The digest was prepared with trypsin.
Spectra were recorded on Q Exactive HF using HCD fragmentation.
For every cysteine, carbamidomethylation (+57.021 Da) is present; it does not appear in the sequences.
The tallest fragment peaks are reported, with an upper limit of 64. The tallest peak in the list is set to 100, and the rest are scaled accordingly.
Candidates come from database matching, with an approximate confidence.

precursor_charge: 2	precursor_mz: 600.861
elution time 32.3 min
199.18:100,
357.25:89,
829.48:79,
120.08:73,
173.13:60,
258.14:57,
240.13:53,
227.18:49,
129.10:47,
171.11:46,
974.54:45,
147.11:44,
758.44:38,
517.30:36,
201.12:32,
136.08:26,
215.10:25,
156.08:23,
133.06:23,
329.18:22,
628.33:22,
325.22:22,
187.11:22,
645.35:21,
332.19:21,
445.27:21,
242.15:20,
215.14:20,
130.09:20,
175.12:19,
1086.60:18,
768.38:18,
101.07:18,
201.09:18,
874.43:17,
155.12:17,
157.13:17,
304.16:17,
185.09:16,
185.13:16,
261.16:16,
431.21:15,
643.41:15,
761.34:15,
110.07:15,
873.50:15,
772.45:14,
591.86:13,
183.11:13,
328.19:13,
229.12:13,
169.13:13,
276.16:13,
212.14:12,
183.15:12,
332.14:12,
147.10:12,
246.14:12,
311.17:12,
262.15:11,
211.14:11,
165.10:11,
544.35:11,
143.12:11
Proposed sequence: LLTTEVVIANK 99%
Elemental formula: C54H97N13O17; Intensity explained: 28%; Backbone bonds with an ion: 9 of 10; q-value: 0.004; Precursor neutral mass: 1199.707 Da; Order taken from the database: none
Ion assignments: 147.11 = y1 | 261.16 = y2 | 332.19 = y3 | 445.27 = y4 | 544.35 = y5 | 643.41 = y6 | 772.45 = y7 | 873.50 = y8 | 974.54 = y9 | 227.18 = b2 | 129.10 = y1-H2O | 130.09 = y1-NH3 | 199.18 = a2 | 591.86 = precursor-H2O++ | 328.19 = int EVV | 332.14 = int TTE | 431.21 = int TTEV